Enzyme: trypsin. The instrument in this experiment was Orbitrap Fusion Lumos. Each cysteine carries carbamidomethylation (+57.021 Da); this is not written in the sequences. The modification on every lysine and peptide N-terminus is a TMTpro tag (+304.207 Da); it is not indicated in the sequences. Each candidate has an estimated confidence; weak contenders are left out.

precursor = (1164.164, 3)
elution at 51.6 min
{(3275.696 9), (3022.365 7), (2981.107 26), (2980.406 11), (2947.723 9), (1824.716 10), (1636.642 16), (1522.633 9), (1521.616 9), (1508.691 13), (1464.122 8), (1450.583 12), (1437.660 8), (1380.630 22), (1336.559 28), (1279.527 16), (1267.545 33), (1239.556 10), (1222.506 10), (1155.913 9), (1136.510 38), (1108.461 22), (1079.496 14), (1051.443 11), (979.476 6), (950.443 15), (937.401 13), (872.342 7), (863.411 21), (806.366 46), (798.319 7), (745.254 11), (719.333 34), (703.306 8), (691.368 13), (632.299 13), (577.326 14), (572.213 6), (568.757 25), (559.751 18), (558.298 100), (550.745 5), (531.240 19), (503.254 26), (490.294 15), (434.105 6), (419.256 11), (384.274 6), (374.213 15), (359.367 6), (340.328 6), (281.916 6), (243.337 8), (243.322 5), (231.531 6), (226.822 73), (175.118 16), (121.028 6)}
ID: NASNDGSEGMLGAGTGMDANGGNGNMSSEEQAR
Probability: 99%
Not ruled out: none
Modified residues: only the fixed ones
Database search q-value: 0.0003
Marked peaks: 175.118: y1; 374.213: y3; 419.256: b1; 490.294: b2; 503.254: y4; 577.326: b3; 632.299: y5; 691.368: b4; 719.333: y6; 806.366: y7; 863.411: b6; 937.401: y8; 950.443: b7; 1051.443: y9; 1079.496: b8; 1108.461: y10; 1136.510: b9; 1222.506: y11; 1239.556: a10; 1267.545: b10; 1279.527: y12; 1336.559: y13; 1380.630: b11; 1437.660: b12; 1450.583: y14; 1508.691: b13; 1521.616: y15; 1522.633: y15 13C; 1636.642: y16; 1824.716: y18